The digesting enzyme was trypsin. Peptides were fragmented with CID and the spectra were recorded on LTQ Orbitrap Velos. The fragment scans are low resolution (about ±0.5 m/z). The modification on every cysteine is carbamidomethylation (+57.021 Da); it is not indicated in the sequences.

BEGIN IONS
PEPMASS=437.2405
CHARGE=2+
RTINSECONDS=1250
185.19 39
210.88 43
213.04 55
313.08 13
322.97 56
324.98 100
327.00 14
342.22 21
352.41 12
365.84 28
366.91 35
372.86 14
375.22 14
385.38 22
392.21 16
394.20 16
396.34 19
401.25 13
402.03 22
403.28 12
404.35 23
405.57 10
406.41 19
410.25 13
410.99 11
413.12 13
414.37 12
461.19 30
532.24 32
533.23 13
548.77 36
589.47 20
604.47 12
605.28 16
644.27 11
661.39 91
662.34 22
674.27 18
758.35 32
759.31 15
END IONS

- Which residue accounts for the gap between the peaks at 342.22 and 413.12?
  A residue mass of 71.04, that of alanine (A), matches the observed gap of 70.90.

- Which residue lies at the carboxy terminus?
  Arginine (R)

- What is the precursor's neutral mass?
  The m/z less the proton mass (1.00728), all multiplied by 2, is 872.466 Da.

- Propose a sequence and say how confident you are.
  LVEAGTQR (confidence 95%)

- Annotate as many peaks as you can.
  661.39 y6, 213.04 b2, 185.19 a2, 532.24 y5, 461.19 y4, 404.35 y3, 662.34 y6 isotope, 342.22 b3, 533.23 y5 isotope, 413.12 b4, 644.27 y6-NH3